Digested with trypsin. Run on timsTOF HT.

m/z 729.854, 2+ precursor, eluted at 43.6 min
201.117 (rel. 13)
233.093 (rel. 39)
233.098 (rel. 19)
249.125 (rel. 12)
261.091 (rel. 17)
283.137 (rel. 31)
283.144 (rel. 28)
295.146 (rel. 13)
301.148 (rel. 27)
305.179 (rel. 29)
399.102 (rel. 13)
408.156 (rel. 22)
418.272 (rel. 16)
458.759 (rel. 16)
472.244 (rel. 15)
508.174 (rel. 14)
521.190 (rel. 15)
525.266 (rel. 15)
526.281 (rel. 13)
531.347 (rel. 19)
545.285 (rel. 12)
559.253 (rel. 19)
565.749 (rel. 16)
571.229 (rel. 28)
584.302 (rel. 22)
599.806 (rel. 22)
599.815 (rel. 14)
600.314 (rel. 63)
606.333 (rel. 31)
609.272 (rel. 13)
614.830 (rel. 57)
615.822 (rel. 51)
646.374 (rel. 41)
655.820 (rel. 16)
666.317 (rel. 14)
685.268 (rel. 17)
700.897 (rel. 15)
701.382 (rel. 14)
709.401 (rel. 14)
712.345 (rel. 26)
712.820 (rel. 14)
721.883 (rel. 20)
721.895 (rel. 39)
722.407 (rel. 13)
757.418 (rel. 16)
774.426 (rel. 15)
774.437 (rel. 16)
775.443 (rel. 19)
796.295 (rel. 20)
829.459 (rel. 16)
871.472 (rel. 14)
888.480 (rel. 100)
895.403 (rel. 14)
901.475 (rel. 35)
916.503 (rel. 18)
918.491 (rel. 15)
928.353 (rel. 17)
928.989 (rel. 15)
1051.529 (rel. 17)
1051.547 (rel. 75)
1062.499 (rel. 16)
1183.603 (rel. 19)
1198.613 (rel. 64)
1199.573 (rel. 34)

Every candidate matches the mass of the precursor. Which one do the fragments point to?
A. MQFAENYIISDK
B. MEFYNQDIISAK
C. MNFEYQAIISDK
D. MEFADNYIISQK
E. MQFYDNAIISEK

Answer: B
b and y ions matched: 1 for A, 15 for B, 3 for C, 6 for D and 3 for E.

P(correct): 99%
Fragment ions:
233.098  a2+
261.091  b2+
305.179  y3+
408.156  b3+
418.272  y4+
526.281  y9++
531.347  y5+
571.229  b4+
599.806  y10++
646.374  y6+
655.820  y11-NH3++
685.268  b5+
757.418  y7-NH3+
774.437  y7+
796.295  b6-NH3+
888.480  y8+
928.353  b7+
1051.547  y9+
1198.613  y10+